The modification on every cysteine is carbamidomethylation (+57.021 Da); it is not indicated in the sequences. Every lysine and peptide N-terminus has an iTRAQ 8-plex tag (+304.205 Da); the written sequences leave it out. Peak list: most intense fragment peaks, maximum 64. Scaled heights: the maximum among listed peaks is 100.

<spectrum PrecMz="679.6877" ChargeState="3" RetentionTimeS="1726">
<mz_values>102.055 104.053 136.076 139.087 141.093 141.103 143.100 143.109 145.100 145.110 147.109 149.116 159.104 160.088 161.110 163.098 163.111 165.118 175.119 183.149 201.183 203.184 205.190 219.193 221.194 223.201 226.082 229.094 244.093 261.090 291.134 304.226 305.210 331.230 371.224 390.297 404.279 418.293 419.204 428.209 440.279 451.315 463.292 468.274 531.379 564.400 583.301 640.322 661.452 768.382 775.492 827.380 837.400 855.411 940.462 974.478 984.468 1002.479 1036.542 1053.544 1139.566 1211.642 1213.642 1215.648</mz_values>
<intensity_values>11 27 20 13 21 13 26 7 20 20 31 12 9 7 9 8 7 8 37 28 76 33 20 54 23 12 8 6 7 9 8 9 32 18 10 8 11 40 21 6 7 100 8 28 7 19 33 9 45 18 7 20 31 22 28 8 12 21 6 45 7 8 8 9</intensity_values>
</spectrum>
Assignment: YN(deam)GQSFMENPIK, probability 0.99
Theoretical neutral mass: 2036.0498 Da | Explained intensity: 37% | Backbone bonds with an ion: 10 of 11 | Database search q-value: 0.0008 | Source protein: RNA-binding protein (MAE_02510, B0JM56) | Protein positions: 65-76 | Precursor neutral mass: 2036.041 Da | Order taken from the database: M7-E8
Peak labels: 451.315 = y1, 661.452 = y3, 583.301 = b2, 305.210 = cleaved tag, 837.400 = b5-H2O, 468.274 = b1, 104.053 = M immonium, 855.411 = b5, 1002.479 = b6, 136.076 = Y immonium, 564.400 = y2, 331.230 = y3(2+), 768.382 = b4, 984.468 = b6-H2O, 102.055 = E immonium, 640.322 = b3, 974.478 = a6, 440.279 = a1, 775.492 = y4

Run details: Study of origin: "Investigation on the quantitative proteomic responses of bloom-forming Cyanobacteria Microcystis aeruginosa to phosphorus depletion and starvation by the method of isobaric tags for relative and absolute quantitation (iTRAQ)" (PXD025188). Sample from Microcystis aeruginosa. Recorded for this sample: strain: FACHB-905; material: cells; medium: BG-11 with varied phosphorus; time: 7 days; mixed conditions: phosphorus 5.4 mg/L (2 replicates), 0.054 mg/L (3 replicates), 0 mg/L (3 replicates); fraction: SCX fraction 6. Digestion: trypsin. Measured on Q Exactive HF (HCD).